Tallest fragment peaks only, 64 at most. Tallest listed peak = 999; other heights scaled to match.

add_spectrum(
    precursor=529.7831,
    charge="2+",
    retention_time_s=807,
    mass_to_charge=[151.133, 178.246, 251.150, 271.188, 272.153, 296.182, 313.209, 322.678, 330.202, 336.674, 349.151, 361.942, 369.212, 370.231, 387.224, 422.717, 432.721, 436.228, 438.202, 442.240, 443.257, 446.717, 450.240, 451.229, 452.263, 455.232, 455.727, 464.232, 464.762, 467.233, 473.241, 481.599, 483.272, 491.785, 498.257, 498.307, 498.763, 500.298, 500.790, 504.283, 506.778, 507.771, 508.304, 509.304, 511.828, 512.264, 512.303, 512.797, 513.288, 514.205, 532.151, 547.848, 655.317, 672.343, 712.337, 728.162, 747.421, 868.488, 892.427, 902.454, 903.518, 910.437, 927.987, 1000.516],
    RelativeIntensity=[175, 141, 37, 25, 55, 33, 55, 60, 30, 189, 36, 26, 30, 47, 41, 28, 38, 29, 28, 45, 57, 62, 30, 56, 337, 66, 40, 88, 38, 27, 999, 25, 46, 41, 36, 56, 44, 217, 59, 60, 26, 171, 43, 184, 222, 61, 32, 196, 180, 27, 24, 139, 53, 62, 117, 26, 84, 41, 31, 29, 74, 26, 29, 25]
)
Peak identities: 330.202: y3 | 387.224: y4 | 902.454: y8 | 313.209: b2 | 272.153: b4(2+) | 672.343: b5 | 336.674: b5(2+) | 464.232: b8(2+) | 369.212: y4-H2O | 498.257: y5-H2O | 296.182: b2-NH3 | 655.317: b5-NH3 | 712.337: b6-NH3 | 910.437: b8-NH3 | 455.232: b8-H2O(2+) | 455.727: b8-NH3(2+)
Hits:
1) RRTEEGPTL, 99%
Modified residues: none | Calculated monoisotopic mass: 1057.5516 Da | Backbone bonds with an ion: 6 of 8 | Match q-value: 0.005 | Protein: Matrin-3 (MATR3, P43243) | Protein positions: 148-156 | Organism: Homo sapiens

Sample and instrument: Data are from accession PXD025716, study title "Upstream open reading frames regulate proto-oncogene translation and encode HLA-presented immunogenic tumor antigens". The biological source of the sample is Homo sapiens. Sample details: material: CD34-enriched hematopoietic progenitor cells from mobilized blood; clinical group: benign (no hematological malignancy); extract: HLA class I peptides (W6/32 immunoaffinity); method: nano-LC-MS/MS, Orbitrap Fusion Lumos, CID, positive. The analysis was done without digesting the sample with a protease. Ions fragmented via CID.